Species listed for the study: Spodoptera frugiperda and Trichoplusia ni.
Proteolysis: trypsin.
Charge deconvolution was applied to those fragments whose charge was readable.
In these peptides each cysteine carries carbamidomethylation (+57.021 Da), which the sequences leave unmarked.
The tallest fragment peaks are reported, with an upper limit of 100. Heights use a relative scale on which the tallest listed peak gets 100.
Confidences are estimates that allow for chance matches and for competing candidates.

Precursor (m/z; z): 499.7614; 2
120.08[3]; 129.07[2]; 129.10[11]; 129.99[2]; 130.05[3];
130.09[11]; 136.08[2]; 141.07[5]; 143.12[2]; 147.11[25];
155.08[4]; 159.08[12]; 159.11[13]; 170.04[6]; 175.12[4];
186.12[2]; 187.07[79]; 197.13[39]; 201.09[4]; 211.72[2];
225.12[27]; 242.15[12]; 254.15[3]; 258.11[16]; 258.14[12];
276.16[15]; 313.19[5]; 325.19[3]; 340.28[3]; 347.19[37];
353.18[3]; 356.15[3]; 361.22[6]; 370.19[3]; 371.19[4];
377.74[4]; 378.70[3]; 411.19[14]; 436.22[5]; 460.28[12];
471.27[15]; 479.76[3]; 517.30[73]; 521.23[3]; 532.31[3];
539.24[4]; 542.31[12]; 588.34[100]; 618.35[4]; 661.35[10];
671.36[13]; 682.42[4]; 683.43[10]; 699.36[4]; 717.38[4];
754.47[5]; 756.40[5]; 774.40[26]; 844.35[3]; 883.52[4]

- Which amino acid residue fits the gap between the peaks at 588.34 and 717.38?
  That is a gap of 129.04, so it matches glutamate (E) (residue mass 129.04).

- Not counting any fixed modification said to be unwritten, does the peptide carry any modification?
  Yes, as follows: cyclisation to pyroglutamate on the N-terminus.

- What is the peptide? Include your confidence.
  1. [Gln->pyro-Glu]-QLGEAGLAEK | 99%

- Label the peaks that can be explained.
  129.07 [internal AG], 129.10 [y1-H2O], 130.09 [y1-NH3], 147.11 [y1], 159.08 [internal GE-CO], 187.07 [internal GE], 197.13 [a2], 201.09 [internal EA], 225.12 [b2], 242.15 [internal AGL], 254.15 [a3], 258.11 [internal GEA], 258.14 [y2-H2O], 276.16 [y2], 313.19 [internal AGLA], 347.19 [y3], 378.70 [y8-H2O²⁺], 411.19 [b4], 460.28 [y4], 517.30 [y5], 521.23 [b6-H2O], 539.24 [b6], 588.34 [y6], 699.36 [y7-H2O], 717.38 [y7], 756.40 [y8-H2O], 774.40 [y8]

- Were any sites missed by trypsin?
  No missed cleavages.

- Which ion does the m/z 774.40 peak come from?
  Peak m/z 774.40 -> y8: the last 8 residues (GEAGLAEK), charge 1+.

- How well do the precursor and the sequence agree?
  Using the theoretical m/z of 499.7613, one obtains an error of +0.2 ppm.